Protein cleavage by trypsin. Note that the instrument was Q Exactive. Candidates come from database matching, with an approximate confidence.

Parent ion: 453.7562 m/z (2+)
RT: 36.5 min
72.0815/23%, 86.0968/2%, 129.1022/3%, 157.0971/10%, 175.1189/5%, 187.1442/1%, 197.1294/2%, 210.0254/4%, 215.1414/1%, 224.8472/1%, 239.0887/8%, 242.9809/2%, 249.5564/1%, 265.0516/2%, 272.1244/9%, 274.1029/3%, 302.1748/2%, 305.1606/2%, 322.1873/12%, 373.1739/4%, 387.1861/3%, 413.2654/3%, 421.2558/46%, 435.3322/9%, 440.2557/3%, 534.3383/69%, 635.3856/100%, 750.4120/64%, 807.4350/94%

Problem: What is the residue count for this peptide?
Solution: A total of 8 residues.

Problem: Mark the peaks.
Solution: 175.1189: y_1, 322.1873: y_2, 421.2558: y_3, 534.3383: y_4, 635.3856: y_5, 750.4120: y_6, 807.4350: y_7, 157.0971: b_2, 272.1244: b_3, 373.1739: b_4, 305.1606: y_2-NH3, 129.1022: a_2, 274.1029: int. GDT, 387.1861: int. GDTL, 72.0815: imm. V, 86.0968: imm. L/I

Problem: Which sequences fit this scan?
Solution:
* VGDTLVFR 0.99

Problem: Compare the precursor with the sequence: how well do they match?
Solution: The theoretical value, m/z 453.7558, yields a relative error of +0.9 ppm.

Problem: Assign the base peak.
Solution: Assignment for m/z 635.3856: y_5, i.e. the last 5 residues (TLVFR), charge 1+.

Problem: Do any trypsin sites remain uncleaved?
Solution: Zero.

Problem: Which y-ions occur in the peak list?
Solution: y1, y2, y3, y4, y5, y6 and y7.